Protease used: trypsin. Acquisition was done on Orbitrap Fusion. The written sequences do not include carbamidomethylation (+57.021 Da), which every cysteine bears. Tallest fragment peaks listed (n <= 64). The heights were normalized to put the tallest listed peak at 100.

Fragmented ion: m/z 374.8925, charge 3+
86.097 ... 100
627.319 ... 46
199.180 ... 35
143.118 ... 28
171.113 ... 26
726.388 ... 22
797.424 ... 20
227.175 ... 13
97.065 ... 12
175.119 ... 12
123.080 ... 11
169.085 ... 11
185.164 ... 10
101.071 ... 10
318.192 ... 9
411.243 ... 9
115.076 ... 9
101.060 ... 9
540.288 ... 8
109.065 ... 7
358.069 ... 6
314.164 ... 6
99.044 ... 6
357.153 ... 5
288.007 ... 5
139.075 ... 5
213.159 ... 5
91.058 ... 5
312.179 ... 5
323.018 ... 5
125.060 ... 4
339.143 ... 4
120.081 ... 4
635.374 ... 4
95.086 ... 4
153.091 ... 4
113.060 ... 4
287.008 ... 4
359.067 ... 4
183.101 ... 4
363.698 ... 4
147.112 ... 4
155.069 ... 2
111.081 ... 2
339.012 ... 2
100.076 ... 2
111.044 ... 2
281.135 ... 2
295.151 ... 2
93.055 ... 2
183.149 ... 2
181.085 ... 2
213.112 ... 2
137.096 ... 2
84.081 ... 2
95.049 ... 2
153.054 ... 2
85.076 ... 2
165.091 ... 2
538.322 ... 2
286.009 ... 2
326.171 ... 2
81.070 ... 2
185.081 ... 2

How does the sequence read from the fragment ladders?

Precursor m/z 374.8925, charge 3+, neutral mass 1121.656 Da.

Start at 19.018 (water plus a proton) and follow the y series from the C-terminus:
y1 175.119: +156.101 = R
y2 312.179: +137.060 = H
y3 411.243: +99.064 = V
y4 540.288: +129.045 = E
y5 627.319: +87.031 = S
y6 726.388: +99.069 = V
y7 797.424: +71.036 = A
MH+ minus the last y ion: 325.24 = an unassigned stretch

These singly charged ions give only part of the sequence: [gap 325.24]AVSEVHR.

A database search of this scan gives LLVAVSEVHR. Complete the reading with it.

LLV accounts for the 325.24 gap (calc. 325.237).
Peptide mass: 1121.656 Da (calculated).

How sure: 99%
Matched peaks:
ion	m/z
y1	175.119
y2	312.179
y3	411.243
y4	540.288
y5	627.319
y5++	314.164
y6	726.388
y6++	363.698
y7	797.424
b2	227.175
y2-NH3	295.151
a2	199.180
internal VA-CO	143.118
internal VA	171.113
internal LV-CO	185.164
internal LV	213.159
imm L/I	86.097